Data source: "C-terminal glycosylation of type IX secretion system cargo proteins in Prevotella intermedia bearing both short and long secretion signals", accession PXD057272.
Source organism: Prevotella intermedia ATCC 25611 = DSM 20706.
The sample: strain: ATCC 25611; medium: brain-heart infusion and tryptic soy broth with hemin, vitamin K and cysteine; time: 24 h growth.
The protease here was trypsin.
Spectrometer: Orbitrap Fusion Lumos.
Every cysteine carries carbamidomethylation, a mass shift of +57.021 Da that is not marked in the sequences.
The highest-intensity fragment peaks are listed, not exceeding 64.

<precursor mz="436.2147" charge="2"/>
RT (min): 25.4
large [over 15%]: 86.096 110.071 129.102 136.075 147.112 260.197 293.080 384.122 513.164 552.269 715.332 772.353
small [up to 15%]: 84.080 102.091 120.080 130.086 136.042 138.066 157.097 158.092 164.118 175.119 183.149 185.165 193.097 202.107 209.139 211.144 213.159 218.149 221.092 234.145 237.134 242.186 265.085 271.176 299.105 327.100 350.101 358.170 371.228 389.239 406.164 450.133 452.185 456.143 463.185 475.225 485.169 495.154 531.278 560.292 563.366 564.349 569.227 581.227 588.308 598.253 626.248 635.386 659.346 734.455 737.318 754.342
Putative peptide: VGYM[+31.9898]ELK, 90%
PTMs: dioxidation on M4; Formula: C38H62N8O13S; Explained intensity: 75%; Cleavages seen: 6 of 6; Source protein: Lipocalin-like domain-containing protein (CTI18_04615, A0A2G8IAY5); Observed mass: 870.415 Da; Stretches of unproven order: none
Ions assigned:
84.080 Imm-K-NH3
86.096 Imm-L/I
129.102 a2
130.086 y1-NH3
136.075 Imm-Y
147.112 y1
157.097 b2
193.097 GY-CO internal
221.092 GY internal
242.186 y2-H2O
260.197 y2
265.085 M[+31.9898]E-CO internal
293.080 M[+31.9898]E internal
299.105 YM[+31.9898]-CO internal
327.100 YM[+31.9898] internal
358.170 y5(2+)
371.228 y3-H2O
384.122 GYM[+31.9898] internal
389.239 y3
406.164 M[+31.9898]EL internal
456.143 YM[+31.9898]E internal
513.164 GYM[+31.9898]E internal
552.269 y4
569.227 YM[+31.9898]EL internal
715.332 y5
754.342 y6-H2O
772.353 y6